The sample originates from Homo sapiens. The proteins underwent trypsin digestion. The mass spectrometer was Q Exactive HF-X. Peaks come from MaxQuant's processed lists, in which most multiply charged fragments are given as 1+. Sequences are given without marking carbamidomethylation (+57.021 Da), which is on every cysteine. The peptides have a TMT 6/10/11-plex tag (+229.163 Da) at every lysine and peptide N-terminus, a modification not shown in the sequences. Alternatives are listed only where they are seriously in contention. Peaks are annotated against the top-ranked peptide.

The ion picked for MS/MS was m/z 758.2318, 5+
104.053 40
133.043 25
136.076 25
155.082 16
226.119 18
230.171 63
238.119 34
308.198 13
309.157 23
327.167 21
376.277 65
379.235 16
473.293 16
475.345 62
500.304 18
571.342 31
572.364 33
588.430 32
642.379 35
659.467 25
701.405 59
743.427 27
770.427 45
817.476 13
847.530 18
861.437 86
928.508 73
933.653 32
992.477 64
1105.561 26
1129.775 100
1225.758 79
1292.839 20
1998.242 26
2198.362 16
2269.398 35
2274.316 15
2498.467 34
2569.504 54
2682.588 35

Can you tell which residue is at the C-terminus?
Lysine, symbol K.

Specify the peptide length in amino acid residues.
27 residues.

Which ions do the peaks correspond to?
y1 +K (376.277), y4 +TVK (933.653), y6 +PV (1129.775), y7 +Y (1292.839), y12 (1998.242), y14 +TV (2198.362), y15 +A (2269.398), y17 +ND (2498.467), y18 +A (2569.504), y19 +I (2682.588), b3 +VSG (473.293), b4 +V (572.364), b5 +E (701.405), b6 +C (861.437), b7 +M (992.477), b8 +I (1105.561), Imm-M (104.053), Imm-C(cam) (133.043), Imm-Y (136.076), tag ion (230.171)

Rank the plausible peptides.
VSGVECMIIANDATVKGGAYYPVTVKK (confidence 98%)

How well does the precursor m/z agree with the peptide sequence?
Calculation gives m/z 758.2320, hence an error of -0.2 ppm.